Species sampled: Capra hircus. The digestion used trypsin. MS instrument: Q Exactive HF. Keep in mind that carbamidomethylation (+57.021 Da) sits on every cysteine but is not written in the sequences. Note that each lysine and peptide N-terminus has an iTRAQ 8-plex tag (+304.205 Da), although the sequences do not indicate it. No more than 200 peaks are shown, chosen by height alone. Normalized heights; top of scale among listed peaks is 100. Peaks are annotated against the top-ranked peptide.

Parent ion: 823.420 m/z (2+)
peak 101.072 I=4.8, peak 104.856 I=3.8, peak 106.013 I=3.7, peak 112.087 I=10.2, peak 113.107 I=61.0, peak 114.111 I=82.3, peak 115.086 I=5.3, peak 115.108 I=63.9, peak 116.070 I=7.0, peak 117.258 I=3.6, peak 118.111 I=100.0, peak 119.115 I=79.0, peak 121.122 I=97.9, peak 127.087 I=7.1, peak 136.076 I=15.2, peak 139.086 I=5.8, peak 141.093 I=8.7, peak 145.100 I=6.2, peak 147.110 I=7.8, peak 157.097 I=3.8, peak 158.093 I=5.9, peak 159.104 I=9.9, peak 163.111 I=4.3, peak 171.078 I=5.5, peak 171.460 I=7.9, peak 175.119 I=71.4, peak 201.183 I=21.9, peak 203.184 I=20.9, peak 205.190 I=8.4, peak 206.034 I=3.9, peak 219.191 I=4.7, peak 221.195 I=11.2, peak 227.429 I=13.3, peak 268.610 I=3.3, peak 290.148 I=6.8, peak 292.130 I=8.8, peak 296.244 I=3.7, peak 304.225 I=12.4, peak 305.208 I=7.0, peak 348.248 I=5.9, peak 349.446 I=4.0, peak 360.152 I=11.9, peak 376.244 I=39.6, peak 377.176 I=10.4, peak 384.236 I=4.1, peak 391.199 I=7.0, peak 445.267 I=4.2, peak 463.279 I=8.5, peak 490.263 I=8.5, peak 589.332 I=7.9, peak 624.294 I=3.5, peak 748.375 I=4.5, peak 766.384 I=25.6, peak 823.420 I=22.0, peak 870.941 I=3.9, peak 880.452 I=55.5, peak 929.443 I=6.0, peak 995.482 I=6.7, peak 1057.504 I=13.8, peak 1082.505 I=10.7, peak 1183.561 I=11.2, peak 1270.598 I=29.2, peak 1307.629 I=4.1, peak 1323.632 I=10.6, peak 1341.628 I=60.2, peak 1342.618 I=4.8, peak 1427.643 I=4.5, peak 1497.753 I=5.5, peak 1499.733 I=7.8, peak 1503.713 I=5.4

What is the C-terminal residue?
R, that is, arginine.

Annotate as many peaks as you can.
175.119 -> y1 +R; 290.148 -> y2 +D; 377.176 -> y3 +S; 490.263 -> y4 +I; 589.332 -> y5 +V; 880.452 -> y7 +YQ; 995.482 -> y8 +D; 1082.505 -> y9 +S; 1183.561 -> y10 +T; 1270.598 -> y11 +S; 376.244 -> b1 +A; 463.279 -> b2 +S; 766.384 -> b5 +TSD; 929.443 -> b6 +Y; 1057.504 -> b7 +Q; 158.093 -> y1-NH3; 360.152 -> y3-NH3; 445.267 -> b2-H2O; 748.375 -> b5-H2O; 348.248 -> a1; 823.420 -> prec++; 292.130 -> int YQ; 391.199 -> int YQV; 101.072 -> immonium Q; 112.087 -> immonium R-NH3; 136.076 -> immonium Y; 113.107 -> tag reporter; 114.111 -> tag reporter; 115.108 -> tag reporter; 118.111 -> tag reporter; 119.115 -> tag reporter; 121.122 -> tag reporter

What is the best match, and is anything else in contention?
ASTSDYQVISDR
ID confidence: 99%
Runners-up: none in contention

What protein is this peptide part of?
Nucleoporin NUP53 (NUP35, A0A452FS74), residues 279 to 290.

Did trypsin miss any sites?
No missed sites.

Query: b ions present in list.
b1, b2, b5, b6 and b7.